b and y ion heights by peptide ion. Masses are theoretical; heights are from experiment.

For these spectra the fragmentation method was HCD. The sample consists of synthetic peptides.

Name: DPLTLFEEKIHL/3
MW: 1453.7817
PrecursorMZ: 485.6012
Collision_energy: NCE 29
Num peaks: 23
132.102 8 y1
213.087 29 b2
255.674 1 y4²⁺
269.161 11 y2
320.195 8 y5²⁺
326.171 14 b3
382.245 6 y3
384.716 3 y6²⁺
427.219 8 b4
458.250 46 y7²⁺
510.340 6 y4
514.792 43 y8²⁺
540.303 3 b5
565.316 100 y9²⁺
621.858 76 y10²⁺
639.382 12 y5
662.351 1 b11²⁺
670.385 7 y11²⁺
687.371 2 b6
768.425 19 y6
915.493 29 y7
1028.578 6 y8
1129.625 1 y9

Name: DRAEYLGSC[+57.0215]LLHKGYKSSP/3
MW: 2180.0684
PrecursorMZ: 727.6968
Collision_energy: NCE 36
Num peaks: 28
116.071 100 y1
203.103 41 y2
272.135 4 b2
403.196 6 b7²⁺
418.230 4 y4
446.712 5 b8²⁺
452.238 5 y8²⁺
472.215 21 b4
526.727 5 b9²⁺
635.278 23 b5
708.340 12 b12²⁺
717.364 5 y13²⁺
748.362 18 b6
766.409 11 y7
772.388 29 b13²⁺
800.899 20 b14²⁺
805.384 17 b7
882.430 12 b15²⁺
892.416 14 b8
903.468 13 y8
946.478 9 b16²⁺
989.994 6 b17²⁺
1016.552 6 y9
1033.510 6 b18²⁺
1052.447 24 b9
1165.531 17 b10
1278.615 21 b11
1415.674 6 b12

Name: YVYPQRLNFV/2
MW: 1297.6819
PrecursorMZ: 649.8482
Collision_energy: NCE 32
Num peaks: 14
118.086 2 y1
263.139 45 b2
265.155 7 y2
426.202 2 b3
437.251 26 y7²⁺
518.782 8 y8²⁺
648.383 4 y5
776.441 9 y6
807.415 2 b6
873.494 100 y7
920.499 3 b7
1034.542 6 b8
1036.557 49 y8
1135.626 4 y9

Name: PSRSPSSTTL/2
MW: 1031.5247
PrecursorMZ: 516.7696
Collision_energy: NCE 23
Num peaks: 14
132.102 20 y1
185.092 3 b2
233.150 44 y2
334.197 8 y3
350.175 7 b7²⁺
400.698 27 b8²⁺
428.225 18 b4
451.222 100 b9²⁺
605.314 12 y6
612.310 11 b6
699.342 22 b7
800.390 57 b8
901.437 23 b9
935.479 9 y9

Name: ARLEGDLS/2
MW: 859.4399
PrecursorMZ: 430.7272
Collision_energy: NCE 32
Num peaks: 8
106.050 18 y1
219.134 2 y2
228.146 3 b2
341.230 1 b3
470.272 6 b4
527.294 4 b5
642.321 100 b6
755.405 9 b7

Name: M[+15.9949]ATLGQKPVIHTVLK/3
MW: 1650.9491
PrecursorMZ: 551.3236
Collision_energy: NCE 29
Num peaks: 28
147.113 30 y1
219.080 67 b2
260.197 20 y2
299.190 6 y5²⁺
320.127 15 b3
355.732 3 y6²⁺
359.265 4 y3
422.223 2 b8²⁺
433.212 2 b4
453.792 46 y8²⁺
460.313 13 y4
471.758 2 b9²⁺
490.233 6 b5
517.840 10 y9²⁺
596.829 1 b11²⁺
597.372 18 y5
610.380 58 y11²⁺
618.292 6 b6
666.922 52 y12²⁺
696.887 4 b13²⁺
710.456 18 y6
717.446 100 y13²⁺
746.387 2 b7
752.964 33 y14²⁺
809.524 7 y7
906.577 75 y8
1034.672 4 y9
1219.752 3 y11

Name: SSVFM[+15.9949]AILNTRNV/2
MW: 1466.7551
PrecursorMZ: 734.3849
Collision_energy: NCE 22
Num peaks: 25
175.071 2 b2
232.129 23 y2
274.140 15 b3
388.230 21 y3
421.208 14 b4
489.278 32 y4
524.284 5 y9²⁺
568.244 19 b5
597.819 59 y10²⁺
603.321 66 y5
618.824 18 b11²⁺
639.281 26 b6
647.353 17 y11²⁺
675.845 30 b12²⁺
690.869 1 y12²⁺
716.405 100 y6
752.365 40 b7
829.489 32 y7
865.449 22 b8
900.526 38 y8
979.492 10 b9
1047.562 24 y9
1080.539 7 b10
1194.630 13 y10
1236.641 14 b11

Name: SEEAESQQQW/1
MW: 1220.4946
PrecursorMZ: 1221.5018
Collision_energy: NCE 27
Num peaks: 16
205.097 38 y1
217.082 22 b2
333.156 38 y2
346.124 33 b3
417.162 54 b4
461.214 51 y3
546.204 83 b5
589.273 23 y4
633.236 42 b6
676.305 35 y5
761.295 65 b7
805.348 10 y6
876.385 12 y7
889.353 100 b8
1005.427 8 y8
1017.412 71 b9

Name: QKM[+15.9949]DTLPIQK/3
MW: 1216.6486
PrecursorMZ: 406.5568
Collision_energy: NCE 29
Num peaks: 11
147.113 6 y1
243.158 35 y4²⁺
257.161 24 b2
275.171 28 y2
310.639 5 b5²⁺
388.255 15 y3
404.196 2 b3
485.308 100 y4
519.223 2 b4
598.392 6 y5
620.271 8 b5

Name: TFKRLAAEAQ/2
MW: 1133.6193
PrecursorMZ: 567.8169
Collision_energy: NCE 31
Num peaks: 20
147.076 100 y1
218.114 59 y2
249.123 14 b2
347.156 4 y3
359.224 2 b6²⁺
394.742 8 b7²⁺
418.193 5 y4
443.759 10 y8²⁺
459.264 27 b8²⁺
494.782 45 b9²⁺
517.293 4 y9²⁺
533.319 8 b4
602.314 1 y6
646.404 6 b5
717.441 22 b6
758.416 10 y7
788.478 27 b7
886.510 19 y8
917.520 71 b8
988.557 67 b9

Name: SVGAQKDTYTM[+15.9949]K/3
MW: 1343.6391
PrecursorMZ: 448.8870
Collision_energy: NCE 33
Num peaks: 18
147.113 34 y1
187.108 73 b2
244.129 11 b3
294.148 35 y2
395.196 35 y3
451.718 9 y7²⁺
475.733 8 b9²⁺
515.747 7 y8²⁺
526.256 3 b10²⁺
551.266 9 y9²⁺
558.259 17 y4
579.777 100 y10²⁺
629.311 5 y11²⁺
659.307 24 y5
774.334 44 y6
902.429 32 y7
950.458 2 b9
1030.487 3 y8

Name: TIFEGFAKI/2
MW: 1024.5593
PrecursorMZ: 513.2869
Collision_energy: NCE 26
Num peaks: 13
132.102 3 y1
215.139 34 b2
260.197 4 y2
331.234 2 y3
362.207 3 b3
406.221 8 y7²⁺
478.302 1 y4
491.250 1 b4
535.324 13 y5
664.366 10 y6
766.377 1 b7
811.435 100 y7
924.519 2 y8